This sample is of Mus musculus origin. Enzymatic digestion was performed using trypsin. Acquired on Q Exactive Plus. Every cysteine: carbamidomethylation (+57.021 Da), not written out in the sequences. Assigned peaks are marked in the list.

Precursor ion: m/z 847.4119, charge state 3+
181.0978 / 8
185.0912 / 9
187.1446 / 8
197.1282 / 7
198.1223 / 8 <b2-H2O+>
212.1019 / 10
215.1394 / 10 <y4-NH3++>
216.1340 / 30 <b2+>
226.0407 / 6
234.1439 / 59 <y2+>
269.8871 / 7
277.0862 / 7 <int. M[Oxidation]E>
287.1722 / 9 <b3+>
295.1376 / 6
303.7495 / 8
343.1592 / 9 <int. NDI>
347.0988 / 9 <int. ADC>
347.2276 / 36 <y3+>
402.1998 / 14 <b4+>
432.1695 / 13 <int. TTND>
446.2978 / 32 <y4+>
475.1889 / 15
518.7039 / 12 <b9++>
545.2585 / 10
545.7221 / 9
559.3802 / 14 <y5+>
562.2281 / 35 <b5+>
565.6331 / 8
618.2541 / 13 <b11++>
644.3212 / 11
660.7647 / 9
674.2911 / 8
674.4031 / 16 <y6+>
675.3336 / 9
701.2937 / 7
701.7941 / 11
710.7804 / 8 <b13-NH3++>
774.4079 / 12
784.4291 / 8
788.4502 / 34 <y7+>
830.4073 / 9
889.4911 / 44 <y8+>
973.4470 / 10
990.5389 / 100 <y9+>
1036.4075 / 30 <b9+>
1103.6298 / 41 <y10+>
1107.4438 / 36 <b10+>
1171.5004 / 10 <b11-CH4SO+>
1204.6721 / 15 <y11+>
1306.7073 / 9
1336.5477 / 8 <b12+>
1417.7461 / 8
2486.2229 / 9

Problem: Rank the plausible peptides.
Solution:
  SKADCPTM[Oxidation]EAQTTLTTNDIVISK	0.99

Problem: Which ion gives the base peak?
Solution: The m/z 990.5389 peak is y9+, meaning the last 9 residues (TTNDIVISK), charge 1+.

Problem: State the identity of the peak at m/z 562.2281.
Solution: Peak at m/z 562.2281, assigned b5+: the first 5 residues (SKADC), charge 1+.

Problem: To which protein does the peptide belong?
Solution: Protein Red (Ik, Q9Z1M8), residues 259 to 281.